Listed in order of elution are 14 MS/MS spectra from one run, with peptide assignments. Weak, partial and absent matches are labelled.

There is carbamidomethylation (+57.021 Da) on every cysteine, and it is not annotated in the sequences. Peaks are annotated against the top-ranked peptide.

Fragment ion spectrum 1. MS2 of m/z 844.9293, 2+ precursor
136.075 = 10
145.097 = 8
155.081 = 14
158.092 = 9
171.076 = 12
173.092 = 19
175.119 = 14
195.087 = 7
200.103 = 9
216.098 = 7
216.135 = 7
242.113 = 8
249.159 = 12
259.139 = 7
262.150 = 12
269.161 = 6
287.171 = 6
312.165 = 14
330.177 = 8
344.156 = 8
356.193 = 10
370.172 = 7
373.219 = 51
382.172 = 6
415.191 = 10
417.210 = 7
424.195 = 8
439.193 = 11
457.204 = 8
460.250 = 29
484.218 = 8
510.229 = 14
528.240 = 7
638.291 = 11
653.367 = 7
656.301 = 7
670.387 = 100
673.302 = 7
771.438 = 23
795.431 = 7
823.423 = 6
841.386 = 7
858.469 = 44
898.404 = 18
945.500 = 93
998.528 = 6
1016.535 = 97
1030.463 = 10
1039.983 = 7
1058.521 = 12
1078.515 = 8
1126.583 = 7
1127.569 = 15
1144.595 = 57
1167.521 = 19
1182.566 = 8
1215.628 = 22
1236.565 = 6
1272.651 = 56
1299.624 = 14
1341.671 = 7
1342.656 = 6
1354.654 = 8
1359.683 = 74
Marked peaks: 175.119 y1 +R, 373.219 y3 +PT, 460.250 y4 +S, 670.387 y6 +PL, 771.438 y7 +T, 858.469 y8 +S, 945.500 y9 +S, 1016.535 y10 +A, 1144.595 y11 +Q, 1215.628 y12 +A, 1272.651 y13 +G, 1359.683 y14 +S, 173.092 b2 +AT, 330.177 b3 +R[+0.9840], 417.210 b4 +S, 158.092 y1-NH3, 259.139 y2-NH3, 356.193 y3-NH3, 653.367 y6-NH3, 998.528 y10-H2O, 1126.583 y11-H2O, 1127.569 y11-NH3, 1341.671 y14-H2O, 1342.656 y14-NH3, 155.081 b2-H2O, 312.165 b3-H2O, 457.204 b5-NH3, 528.240 b6-NH3, 656.301 b7-NH3, 1299.624 b14-NH3, 145.097 a2, 200.103 internal AQ, 216.098 internal SGA, 344.156 internal SGAQ
Best hit: ATR[+0.9840]SGAQASSTPLSPTR
How sure: 99%

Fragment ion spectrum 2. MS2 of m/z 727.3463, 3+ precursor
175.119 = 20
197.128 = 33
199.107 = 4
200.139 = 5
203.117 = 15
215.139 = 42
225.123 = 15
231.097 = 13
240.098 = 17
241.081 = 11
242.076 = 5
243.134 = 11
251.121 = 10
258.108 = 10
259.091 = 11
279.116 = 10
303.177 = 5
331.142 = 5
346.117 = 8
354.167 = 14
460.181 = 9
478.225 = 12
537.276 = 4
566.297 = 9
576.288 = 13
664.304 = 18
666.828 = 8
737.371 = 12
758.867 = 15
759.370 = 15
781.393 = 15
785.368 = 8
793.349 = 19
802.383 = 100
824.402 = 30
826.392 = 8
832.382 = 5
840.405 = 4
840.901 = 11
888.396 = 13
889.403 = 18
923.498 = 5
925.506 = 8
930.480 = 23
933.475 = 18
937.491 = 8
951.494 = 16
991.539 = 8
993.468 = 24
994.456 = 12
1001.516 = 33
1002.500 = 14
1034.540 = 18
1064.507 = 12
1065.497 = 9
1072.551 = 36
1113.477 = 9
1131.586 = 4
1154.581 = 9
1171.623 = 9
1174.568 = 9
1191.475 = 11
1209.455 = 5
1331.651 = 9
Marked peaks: 175.119 y1 +R, 303.177 y2 +Q, 576.288 y4 +SW, 802.383 y6 +PE, 930.480 y7 +K, 1001.516 y8 +A, 1072.551 y9 +A, 1171.623 y10 +V, 1331.651 y11 +C, 758.867 y13^2+ +GQ, 840.405 y14^2+ +Y, 243.134 b2 +EL, 225.123 b2-H2O, 354.167 b3-H2O, 215.139 a2, 200.139 internal AK, 240.098 internal EQ-H2O, 258.108 internal EQ, 331.142 internal CVA, 346.117 internal GQC, 759.370 y13^2+ isotope, 840.901 y14^2+ isotope
Best hit: ELEQYGQCVAAKPESWQR isolated at M+1
How sure: 90%

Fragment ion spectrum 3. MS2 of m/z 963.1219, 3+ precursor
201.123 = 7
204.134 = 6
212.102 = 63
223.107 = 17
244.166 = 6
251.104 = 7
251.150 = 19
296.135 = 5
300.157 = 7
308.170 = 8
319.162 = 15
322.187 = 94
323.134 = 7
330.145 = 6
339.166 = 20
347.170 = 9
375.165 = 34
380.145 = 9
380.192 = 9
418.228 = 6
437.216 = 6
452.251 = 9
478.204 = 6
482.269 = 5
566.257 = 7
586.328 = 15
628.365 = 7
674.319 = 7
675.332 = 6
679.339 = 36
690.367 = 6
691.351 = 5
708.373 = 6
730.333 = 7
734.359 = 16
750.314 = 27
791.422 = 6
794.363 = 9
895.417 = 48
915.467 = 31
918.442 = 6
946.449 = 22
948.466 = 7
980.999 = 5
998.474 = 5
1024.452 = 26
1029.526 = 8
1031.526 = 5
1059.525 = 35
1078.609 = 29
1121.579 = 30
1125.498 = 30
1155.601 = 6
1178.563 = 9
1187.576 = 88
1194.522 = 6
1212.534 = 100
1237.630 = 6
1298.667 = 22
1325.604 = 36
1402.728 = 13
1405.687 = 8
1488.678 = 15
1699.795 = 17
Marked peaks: 322.187 y2 +FR, 437.216 y3 +D, 566.257 y4 +E, 679.339 y5 +I, 794.363 y6 +D, 895.417 y7 +T, 1024.452 y8 +E, 1125.498 y9 +T, 1212.534 y10 +S, 1325.604 y11 +L, 1488.678 y12 +Y, 1699.795 y14 +PN, 750.314 b7, 946.449 b9 +PV, 1059.525 b10 +I, 1187.576 b11 +Q, 1194.522 y10-H2O, 918.442 a9, 1031.526 a10, 201.123 internal LS, 212.102 internal NP, 375.165 internal PNY, 478.204 internal PQDH, 674.319 internal PQDHPV
Best hit: SANPQDHPVIQPNYLSTETDIEDFR isolated at M+1
How sure: 90%

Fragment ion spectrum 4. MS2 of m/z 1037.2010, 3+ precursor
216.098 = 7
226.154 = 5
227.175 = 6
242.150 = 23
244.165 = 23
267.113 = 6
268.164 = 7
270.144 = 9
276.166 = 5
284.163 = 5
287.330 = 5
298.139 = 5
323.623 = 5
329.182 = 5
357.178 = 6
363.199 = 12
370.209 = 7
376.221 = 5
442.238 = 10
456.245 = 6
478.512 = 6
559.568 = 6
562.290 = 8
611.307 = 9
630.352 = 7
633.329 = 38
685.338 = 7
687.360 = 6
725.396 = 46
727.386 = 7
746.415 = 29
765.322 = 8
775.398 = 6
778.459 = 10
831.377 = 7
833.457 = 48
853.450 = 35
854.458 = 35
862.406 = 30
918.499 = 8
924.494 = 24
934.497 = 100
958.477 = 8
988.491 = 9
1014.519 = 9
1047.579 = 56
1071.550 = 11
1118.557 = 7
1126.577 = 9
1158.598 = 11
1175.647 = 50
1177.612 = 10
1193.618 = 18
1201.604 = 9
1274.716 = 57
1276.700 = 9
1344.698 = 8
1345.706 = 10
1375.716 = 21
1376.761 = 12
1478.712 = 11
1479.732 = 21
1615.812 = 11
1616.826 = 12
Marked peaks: 276.166 y2 +TR, 562.290 y5 +NAT, 633.329 y6 +A, 746.415 y7 +I, 833.457 y8 +S, 934.497 y9 +T, 1047.579 y10 +I, 1175.647 y11 +Q, 775.398 b7, 1126.577 b10 +HTI, 1344.698 b12 +FA, 1158.598 y11-NH3, 958.477 b18-H2O^2+, 329.182 internal SLQ, 370.209 internal IANA, 1345.706 b12 isotope
Best hit: LDKFAAEHTIFASNTSSLQITSIANATTR isolated at M+1
How sure: 55%
Could also be: LDKFAAEHTIFASN[+0.9840]TSSLQITSIANATTR (prob. 35%)

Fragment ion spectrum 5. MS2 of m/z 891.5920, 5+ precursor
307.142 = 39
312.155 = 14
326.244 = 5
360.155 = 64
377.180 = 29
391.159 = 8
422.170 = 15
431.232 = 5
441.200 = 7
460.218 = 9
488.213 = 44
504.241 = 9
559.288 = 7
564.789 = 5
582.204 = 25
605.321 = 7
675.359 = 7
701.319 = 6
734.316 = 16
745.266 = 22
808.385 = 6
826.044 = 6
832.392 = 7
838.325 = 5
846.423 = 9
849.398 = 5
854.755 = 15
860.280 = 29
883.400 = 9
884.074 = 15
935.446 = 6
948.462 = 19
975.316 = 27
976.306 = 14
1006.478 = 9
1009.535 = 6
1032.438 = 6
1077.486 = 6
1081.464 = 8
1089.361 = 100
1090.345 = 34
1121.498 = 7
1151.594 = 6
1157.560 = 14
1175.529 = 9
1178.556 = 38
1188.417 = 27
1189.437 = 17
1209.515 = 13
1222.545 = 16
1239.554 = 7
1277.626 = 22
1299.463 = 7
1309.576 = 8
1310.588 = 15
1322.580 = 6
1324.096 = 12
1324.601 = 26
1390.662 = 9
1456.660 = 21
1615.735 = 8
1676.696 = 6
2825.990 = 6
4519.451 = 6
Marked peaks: 307.142 y2 +CK, 422.170 y3 +D, 582.204 y4 +C, 745.266 y5 +Y, 860.280 y6 +D, 975.316 y7 +D, 1089.361 y8 +N, 1188.417 y9 +V, 838.325 y13^2+, 846.423 b8, 1615.735 b14, 808.385 b14^2+, 1299.463 y10-NH3, 1324.096 b24-H2O^2+, 1324.601 b24-NH3^2+, 360.155 internal PFD, 391.159 internal FDQ, 488.213 internal PFDQ, 734.316 internal PFTCLD
Best hit: GVSLTNHHFYDESKPFTCLDGSATIPFDQVNDDYCDCK isolated at M+1
How sure: 90%

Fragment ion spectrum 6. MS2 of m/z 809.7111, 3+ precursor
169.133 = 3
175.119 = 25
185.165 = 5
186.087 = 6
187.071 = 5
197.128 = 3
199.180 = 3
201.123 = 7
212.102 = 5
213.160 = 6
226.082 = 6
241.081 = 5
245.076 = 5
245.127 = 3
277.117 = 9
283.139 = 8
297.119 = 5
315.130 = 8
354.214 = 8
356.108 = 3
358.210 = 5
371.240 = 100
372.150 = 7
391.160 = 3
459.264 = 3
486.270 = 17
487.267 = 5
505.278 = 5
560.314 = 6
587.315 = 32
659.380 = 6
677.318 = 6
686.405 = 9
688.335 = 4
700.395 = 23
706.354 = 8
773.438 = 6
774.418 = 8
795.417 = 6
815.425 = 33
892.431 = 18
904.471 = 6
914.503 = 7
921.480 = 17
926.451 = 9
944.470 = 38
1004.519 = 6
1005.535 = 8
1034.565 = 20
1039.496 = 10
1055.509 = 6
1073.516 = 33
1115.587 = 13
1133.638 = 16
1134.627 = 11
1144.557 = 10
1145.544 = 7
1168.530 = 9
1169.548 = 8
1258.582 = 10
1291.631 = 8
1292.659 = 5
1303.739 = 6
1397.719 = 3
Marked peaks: 175.119 y1 +R, 371.240 y3 +PV, 486.270 y4 +D, 587.315 y5 +T, 700.395 y6 +L, 815.425 y7 +D, 944.470 y8 +E, 1073.516 y9 +E, 1144.557 y10 +A, 1258.582 y11 +N, 358.210 b4, 505.278 b5 +F, 706.354 b7 +NS, 892.431 b8 +W, 1039.496 b9 +F, 1168.530 b10 +E, 677.318 b12^2+ +NA, 354.214 y3-NH3, 926.451 y8-H2O, 1055.509 y9-H2O, 487.267 b5-H2O, 688.335 b7-H2O, 169.133 internal PV-CO, 186.087 internal NA, 197.128 internal PV, 245.076 internal ED, 277.117 internal FE, 297.119 internal ENA-H2O, 315.130 internal ENA, 391.160 internal FEN
Best hit: KASAFNSWFENAEEDLTDPVR isolated at M+1
How sure: 90%

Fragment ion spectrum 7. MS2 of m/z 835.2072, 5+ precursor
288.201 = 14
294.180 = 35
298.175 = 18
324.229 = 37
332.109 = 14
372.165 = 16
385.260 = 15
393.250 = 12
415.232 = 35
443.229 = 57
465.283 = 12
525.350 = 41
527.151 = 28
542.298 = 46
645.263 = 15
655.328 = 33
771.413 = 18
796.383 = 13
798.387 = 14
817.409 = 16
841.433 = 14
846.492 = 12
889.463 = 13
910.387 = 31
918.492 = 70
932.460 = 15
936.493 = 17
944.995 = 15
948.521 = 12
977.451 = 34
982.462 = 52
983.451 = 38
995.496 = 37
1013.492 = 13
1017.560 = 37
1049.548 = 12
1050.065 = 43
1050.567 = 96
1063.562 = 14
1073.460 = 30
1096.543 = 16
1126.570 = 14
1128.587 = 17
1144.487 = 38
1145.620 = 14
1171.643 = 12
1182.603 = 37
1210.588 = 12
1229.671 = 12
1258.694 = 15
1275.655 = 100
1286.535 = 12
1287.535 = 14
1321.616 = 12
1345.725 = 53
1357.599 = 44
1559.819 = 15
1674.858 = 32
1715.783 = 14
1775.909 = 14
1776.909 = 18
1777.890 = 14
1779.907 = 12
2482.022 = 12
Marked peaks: 525.350 y4, 771.413 y6 +MD, 918.492 y7 +F, 1017.560 y8 +V, 1145.620 y9 +Q, 1258.694 y10 +L, 1345.725 y11 +S, 1559.819 y13 +DV, 1674.858 y14 +D, 1775.909 y15 +T, 944.995 y16^2+ +L, 1050.065 y18^2+ +PI, 1286.535 b11, 1357.599 b12 +A, 1128.587 y9-NH3, 936.493 y16-NH3^2+, 324.229 internal PIL, 332.109 internal TDD, 372.165 internal WGQ, 655.328 internal PILTDD, 1050.567 y18^2+ isotope, 1287.535 b11 isotope, 1776.909 y15 isotope
Best hit: VNPSQTHNNMYAWGQESGAPILTDDVSLQVFMDHLKK isolated at M+1
How sure: 90%

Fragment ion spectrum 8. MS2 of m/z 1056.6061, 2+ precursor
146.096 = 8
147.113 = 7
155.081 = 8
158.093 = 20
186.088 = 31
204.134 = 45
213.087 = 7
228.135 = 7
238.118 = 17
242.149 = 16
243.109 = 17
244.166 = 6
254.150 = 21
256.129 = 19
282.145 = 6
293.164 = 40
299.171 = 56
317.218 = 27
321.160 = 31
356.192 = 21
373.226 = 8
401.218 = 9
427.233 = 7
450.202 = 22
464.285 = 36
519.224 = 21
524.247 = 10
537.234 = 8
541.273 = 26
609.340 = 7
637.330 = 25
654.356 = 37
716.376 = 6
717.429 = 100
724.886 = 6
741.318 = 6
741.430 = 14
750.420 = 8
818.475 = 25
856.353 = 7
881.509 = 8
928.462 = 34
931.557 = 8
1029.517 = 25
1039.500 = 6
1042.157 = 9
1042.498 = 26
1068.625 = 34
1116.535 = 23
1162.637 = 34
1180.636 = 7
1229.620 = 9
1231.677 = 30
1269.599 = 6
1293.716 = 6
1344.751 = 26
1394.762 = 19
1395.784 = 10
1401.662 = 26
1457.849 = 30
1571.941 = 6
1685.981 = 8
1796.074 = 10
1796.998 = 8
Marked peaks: 147.113 y1 +K, 204.134 y2 +G, 317.218 y3 +I, 464.285 y4 +F, 717.429 y7 +PGV, 818.475 y8 +T, 931.557 y9 +L, 1068.625 y10 +H, 1231.677 y11 +Y, 1344.751 y12 +L, 1457.849 y13 +I, 186.088 b2 +NA, 299.171 b3 +L, 427.233 b4 +Q, 541.273 b5 +N, 654.356 b6 +I, 1180.636 b10, 1293.716 b11 +L, 1394.762 b12 +T, 282.145 b3-NH3, 524.247 b5-NH3, 637.330 b6-NH3, 750.420 b7-NH3, 1162.637 b10-H2O, 158.093 a2, 155.081 internal PG, 228.135 internal NI, 238.118 internal TPG-H2O, 242.149 internal LQ, 243.109 internal QN, 254.150 internal PGV, 256.129 internal TPG, 356.192 internal LQN, 401.218 internal PGVF
Best hit: NALQNIILYHLTPGVFIGK isolated at M+1
How sure: 90%

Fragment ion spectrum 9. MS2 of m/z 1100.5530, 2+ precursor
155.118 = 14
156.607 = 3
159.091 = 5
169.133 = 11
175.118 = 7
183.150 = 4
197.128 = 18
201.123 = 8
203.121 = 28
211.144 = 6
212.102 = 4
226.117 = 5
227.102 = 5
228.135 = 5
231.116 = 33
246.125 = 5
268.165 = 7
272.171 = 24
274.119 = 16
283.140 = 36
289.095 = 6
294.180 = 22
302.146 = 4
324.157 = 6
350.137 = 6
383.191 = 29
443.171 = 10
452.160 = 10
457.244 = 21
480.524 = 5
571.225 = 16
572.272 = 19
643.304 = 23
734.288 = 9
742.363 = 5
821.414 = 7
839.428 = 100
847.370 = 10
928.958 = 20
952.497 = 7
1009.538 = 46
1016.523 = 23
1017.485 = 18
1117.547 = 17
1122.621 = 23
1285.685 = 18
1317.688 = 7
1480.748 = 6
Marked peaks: 294.180 y2 +FK, 457.244 y3 +Y, 572.272 y4 +D, 643.304 y5 +A, 742.363 y6 +V, 839.428 y7 +P, 952.497 y8 +L, 1009.538 y9 +G, 1122.621 y10 +L, 1285.685 y11 +Y, 231.116 b2 +VM, 821.414 y7-H2O, 203.121 a2, 169.133 internal PV-CO, 183.150 internal LP-CO, 197.128 internal PV, 211.144 internal LP, 268.165 internal LPG, 283.140 internal PGQ, 289.095 internal QC, 350.137 internal ADY, 383.191 internal PVAD, 443.171 internal PGQC, 452.160 internal CQY, 571.225 internal PGQCQ, 734.288 internal PGQCQY
Best hit: VMLPGQCQYLGLPVADYFK isolated at M+1
How sure: 85%
Could also be: something unlisted (prob. 15%)

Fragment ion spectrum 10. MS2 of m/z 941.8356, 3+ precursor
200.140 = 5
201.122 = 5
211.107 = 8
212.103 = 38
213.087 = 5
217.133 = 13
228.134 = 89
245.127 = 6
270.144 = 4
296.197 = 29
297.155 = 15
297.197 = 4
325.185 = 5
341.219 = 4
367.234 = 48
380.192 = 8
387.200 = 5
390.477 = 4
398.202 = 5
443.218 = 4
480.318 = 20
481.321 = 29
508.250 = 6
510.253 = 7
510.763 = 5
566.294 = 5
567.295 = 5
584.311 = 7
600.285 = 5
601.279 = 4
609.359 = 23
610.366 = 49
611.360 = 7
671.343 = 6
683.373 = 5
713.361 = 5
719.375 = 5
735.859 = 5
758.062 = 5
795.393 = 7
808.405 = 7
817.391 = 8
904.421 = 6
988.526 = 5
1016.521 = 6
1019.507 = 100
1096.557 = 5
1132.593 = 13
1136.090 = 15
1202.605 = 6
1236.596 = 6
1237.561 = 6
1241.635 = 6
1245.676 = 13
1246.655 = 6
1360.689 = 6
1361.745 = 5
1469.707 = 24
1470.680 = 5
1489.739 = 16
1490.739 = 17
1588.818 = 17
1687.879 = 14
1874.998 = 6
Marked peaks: 584.311 y4, 671.343 y5 +S, 808.405 y6 +H, 1019.507 y8 +PN, 510.253 y8^2+, 1132.593 y9 +L, 1245.676 y10 +L, 1360.689 y11 +D, 1489.739 y12 +E, 1588.818 y13 +V, 1687.879 y14 +V, 1136.090 y20^2+, 1241.635 y22^2+ +PN, 228.134 b2 +LN, 341.219 b3 +I, 567.295 y4-NH3, 211.107 b2-NH3, 200.140 a2, 212.103 internal PN, 297.155 internal PAQ, 325.185 internal NIP, 380.192 internal PNPA, 398.202 internal PAQT, 508.250 internal PNPAQ, 1490.739 y12 isotope
Best hit: LNIPNPAQTSVVVEDLLPNHSYVFR isolated at M+1
How sure: 90%

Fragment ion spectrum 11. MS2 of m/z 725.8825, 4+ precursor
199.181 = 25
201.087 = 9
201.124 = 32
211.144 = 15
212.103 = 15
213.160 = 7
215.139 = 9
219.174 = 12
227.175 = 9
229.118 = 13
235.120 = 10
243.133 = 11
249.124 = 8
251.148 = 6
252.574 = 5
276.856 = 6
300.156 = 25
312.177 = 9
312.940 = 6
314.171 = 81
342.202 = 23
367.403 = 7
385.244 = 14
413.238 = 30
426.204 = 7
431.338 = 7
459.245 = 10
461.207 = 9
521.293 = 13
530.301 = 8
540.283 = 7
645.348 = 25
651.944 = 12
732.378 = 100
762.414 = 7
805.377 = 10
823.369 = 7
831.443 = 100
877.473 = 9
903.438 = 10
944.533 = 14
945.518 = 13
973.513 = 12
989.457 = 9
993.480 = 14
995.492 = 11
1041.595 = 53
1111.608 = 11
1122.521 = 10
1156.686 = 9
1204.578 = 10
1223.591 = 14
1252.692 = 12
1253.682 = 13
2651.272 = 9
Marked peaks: 312.177 y2 +HR, 459.245 y3 +F, 645.348 y5 +SV, 732.378 y6 +S, 831.443 y7 +V, 944.533 y8 +L, 1041.595 y9 +P, 521.293 y9^2+, 1252.692 y11 +PN, 314.171 b3 +LAE, 413.238 b4 +V, 385.244 a4, 201.087 internal AE, 201.124 internal EV-CO, 211.144 internal PL, 212.103 internal PN, 213.160 internal VL, 215.139 internal LE-CO, 229.118 internal EV, 235.120 internal PH, 243.133 internal LE, 251.148 internal HL, 300.156 internal AEV, 342.202 internal EVL
Best hit: LAEVLEAVMPHLDQTPNPLVSSVFHR isolated at M+1
How sure: 55%
Could also be: LAEVLEAVMPHLDQTPN[+0.9840]PLVSSVFHR (prob. 20%); LAEVLEAVMPHLDQ[+0.9840]TPNPLVSSVFHR (prob. 10%)

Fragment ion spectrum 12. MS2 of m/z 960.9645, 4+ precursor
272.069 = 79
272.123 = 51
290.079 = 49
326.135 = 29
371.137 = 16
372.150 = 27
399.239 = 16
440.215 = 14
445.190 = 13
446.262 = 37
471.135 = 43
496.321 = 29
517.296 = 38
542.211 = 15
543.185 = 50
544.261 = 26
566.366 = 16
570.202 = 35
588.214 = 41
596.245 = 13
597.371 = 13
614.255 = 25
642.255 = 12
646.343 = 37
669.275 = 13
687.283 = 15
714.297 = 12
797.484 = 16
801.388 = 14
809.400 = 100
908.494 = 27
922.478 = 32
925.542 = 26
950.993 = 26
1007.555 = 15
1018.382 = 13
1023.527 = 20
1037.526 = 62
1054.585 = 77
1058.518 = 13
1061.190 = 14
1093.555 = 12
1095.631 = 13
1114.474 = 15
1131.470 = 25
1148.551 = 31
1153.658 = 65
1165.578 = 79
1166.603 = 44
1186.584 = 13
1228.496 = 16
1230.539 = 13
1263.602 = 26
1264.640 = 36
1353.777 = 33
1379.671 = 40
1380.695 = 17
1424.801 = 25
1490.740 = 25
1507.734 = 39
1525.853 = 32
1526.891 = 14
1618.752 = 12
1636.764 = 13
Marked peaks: 496.321 y4, 597.371 y5 +T, 797.484 y7 +SL, 925.542 y8 +Q, 1054.585 y9 +E, 1153.658 y10 +V, 1353.777 y12 +SI, 1424.801 y13 +A, 1525.853 y14 +T, 290.079 b2 +EC, 1131.470 b11, 1264.640 y22-H2O^2+, 272.069 b2-H2O, 371.137 b3-H2O, 543.185 b5-H2O, 642.255 b6-H2O, 272.123 internal VDG
Best hit: ECVDGVLGGEDYNHNNINQWTASIVEQSLTHLVK isolated at M+1
How sure: 80%
Could also be: something unlisted (prob. 20%)

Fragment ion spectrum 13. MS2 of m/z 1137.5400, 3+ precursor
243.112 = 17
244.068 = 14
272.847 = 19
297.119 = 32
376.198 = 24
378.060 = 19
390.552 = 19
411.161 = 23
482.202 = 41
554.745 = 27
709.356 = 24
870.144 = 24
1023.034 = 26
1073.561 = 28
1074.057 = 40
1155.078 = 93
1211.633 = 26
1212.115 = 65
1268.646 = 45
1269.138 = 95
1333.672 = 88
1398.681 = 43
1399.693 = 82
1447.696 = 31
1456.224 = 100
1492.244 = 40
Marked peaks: 376.198 y4, 1023.034 y19^2+, 1073.561 y20^2+ +T, 1155.078 y21^2+ +Y, 1211.633 y22^2+ +L, 1269.138 y23^2+ +N[+0.9840], 1333.672 y24^2+ +E, 1456.224 y26^2+ +NM, 1447.696 y26-NH3^2+, 297.119 b3-H2O, 411.161 b4-H2O, 482.202 b5-H2O, 243.112 internal QN, 1074.057 y20^2+ isotope
Best hit: EGQNANMEN[+0.9840]LYTALQSIDRGEIVNMLEGSGR
How sure: 75%
Could also be: EGQNAN[+0.9840]MENLYTALQSIDRGEIVNMLEGSGR (prob. 10%); something unlisted (prob. 15%)

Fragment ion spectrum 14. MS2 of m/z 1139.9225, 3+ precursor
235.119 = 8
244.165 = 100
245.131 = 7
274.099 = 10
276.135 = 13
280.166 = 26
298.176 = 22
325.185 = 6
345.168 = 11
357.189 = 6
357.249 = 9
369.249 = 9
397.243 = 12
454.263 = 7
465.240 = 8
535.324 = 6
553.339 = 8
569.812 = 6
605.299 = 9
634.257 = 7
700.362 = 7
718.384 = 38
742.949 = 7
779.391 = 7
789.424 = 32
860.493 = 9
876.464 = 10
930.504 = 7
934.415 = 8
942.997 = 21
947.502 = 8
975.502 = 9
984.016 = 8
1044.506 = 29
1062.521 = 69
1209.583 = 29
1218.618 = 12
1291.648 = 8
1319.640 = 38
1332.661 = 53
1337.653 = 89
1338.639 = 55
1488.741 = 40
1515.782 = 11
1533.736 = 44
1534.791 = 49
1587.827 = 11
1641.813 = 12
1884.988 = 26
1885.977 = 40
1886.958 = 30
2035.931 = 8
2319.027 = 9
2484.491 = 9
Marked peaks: 244.165 y2 +PK, 357.249 y3 +I, 860.493 y7, 1218.618 y10 +NN[+0.9840]E, 1332.661 y11 +N, 1488.741 y13 +GV, 1587.827 y14 +V, 1884.988 y17 +PSI, 942.997 y17^2+, 235.119 b2 +HP, 605.299 b5 +QEL, 718.384 b6 +L, 789.424 b7 +A, 876.464 b8 +S, 947.502 b9 +A, 1062.521 b10 +D, 1209.583 b11 +F, 1337.653 b12 +Q, 984.016 y18-NH3^2+, 345.168 b3-H2O, 465.240 b9-H2O^2+, 1044.506 b10-H2O, 1319.640 b12-H2O, 1515.782 b14-H2O, 276.135 internal FQ, 280.166 internal PSI-H2O, 298.176 internal PSI, 325.185 internal QPV, 357.189 internal GWL, 369.249 internal IVGV, 397.243 internal VPSI, 454.263 internal PSIVG, 1885.977 y17 isotope
Best hit: HPQELLASADFQPVPSIVGVNNN[+0.9840]EFGWLIPK
How sure: 50%
Could also be: HPQELLASADFQPVPSIVGVNN[+0.9840]NEFGWLIPK (prob. 45%)

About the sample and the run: The specimen is from Homo sapiens. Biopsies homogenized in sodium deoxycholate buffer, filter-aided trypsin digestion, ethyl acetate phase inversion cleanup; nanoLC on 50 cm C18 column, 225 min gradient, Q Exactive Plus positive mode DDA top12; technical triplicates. Protease: trypsin. These are HCD spectra.